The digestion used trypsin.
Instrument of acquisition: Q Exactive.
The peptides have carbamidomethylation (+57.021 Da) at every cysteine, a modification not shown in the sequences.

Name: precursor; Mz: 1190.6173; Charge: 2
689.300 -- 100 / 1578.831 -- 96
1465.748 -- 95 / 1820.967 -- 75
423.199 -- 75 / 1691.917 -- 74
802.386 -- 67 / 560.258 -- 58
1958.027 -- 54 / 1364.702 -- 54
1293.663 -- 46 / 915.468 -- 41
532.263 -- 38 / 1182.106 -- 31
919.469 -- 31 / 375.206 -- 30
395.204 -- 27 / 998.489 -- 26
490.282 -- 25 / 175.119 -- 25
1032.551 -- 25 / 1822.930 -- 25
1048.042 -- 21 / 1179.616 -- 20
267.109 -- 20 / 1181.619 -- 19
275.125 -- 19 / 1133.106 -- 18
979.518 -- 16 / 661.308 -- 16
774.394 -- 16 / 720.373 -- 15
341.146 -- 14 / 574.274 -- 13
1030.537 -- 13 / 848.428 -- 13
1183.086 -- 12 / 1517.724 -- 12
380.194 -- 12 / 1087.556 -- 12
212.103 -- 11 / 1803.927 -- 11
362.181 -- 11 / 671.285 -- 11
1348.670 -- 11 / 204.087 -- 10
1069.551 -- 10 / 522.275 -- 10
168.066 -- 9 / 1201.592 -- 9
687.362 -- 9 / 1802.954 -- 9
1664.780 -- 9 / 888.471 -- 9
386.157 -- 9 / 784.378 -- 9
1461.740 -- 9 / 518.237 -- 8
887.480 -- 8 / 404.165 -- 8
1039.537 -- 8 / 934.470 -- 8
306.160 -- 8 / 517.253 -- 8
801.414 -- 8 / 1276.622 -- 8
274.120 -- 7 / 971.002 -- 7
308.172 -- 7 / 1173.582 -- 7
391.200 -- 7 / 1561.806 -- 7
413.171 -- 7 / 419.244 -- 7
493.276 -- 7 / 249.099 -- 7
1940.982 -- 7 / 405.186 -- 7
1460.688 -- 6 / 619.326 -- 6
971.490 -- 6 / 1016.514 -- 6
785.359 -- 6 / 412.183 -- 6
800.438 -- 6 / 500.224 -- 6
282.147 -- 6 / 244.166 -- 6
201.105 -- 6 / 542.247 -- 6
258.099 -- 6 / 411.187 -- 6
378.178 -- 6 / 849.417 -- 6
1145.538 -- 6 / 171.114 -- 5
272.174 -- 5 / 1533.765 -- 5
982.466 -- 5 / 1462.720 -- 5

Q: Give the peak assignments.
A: 175.12 (y_1 +R); 306.16 (y_2 +M); 419.24 (y_3 +L); 490.28 (y_4 +A); 619.33 (y_5 +E); 720.37 (y_6 +T); 848.43 (y_7 +Q); 919.47 (y_8 +A); 1032.55 (y_9 +L); 1179.62 (y_10 +F); 1293.66 (y_11 +N); 1364.70 (y_12 +A); 1465.75 (y_13 +T); 1578.83 (y_14 +L); 1691.92 (y_15 +I); 1820.97 (y_16 +E); 1958.03 (y_17 +H); 979.52 (y_17 2+); 1048.04 (y_18 2+ +H); 1133.11 (y_20 2+ +GL); 423.20 (b_4); 560.26 (b_5 +H); 689.30 (b_6 +E); 802.39 (b_7 +I); 915.47 (b_8 +L); 1016.51 (b_9 +T); 1087.56 (b_10 +A); 1201.59 (b_11 +N); 1348.67 (b_12 +F); 1461.74 (b_13 +L); 1561.81 (y_14-NH3); 1802.95 (y_16-H2O); 1803.93 (y_16-NH3); 1940.98 (y_17-NH3); 971.00 (y_17-NH3 2+); 1039.54 (y_18-NH3 2+); 405.19 (b_4-H2O); 542.25 (b_5-H2O); 671.29 (b_6-H2O); 784.38 (b_7-H2O); 785.36 (b_7-NH3); 1069.55 (b_10-H2O); 395.20 (a_4); 532.26 (a_5); 661.31 (a_6); 774.39 (a_7); 887.48 (a_8); 1182.11 (parent-NH3 2+); 171.11 (int. GL); 249.10 (int. HE-H2O); 267.11 (int. HE); 275.13 (int. HH); 308.17 (int. GLH); 362.18 (int. HEI-H2O); 375.21 (int. NFL); 380.19 (int. HEI); 386.16 (int. HHE-H2O); 404.17 (int. HHE); 493.28 (int. HEIL); 517.25 (int. LHHE)

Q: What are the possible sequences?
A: N[Deamidated]GLHHEILTANFLAQTEALMR
ID confidence: almost certain, 99%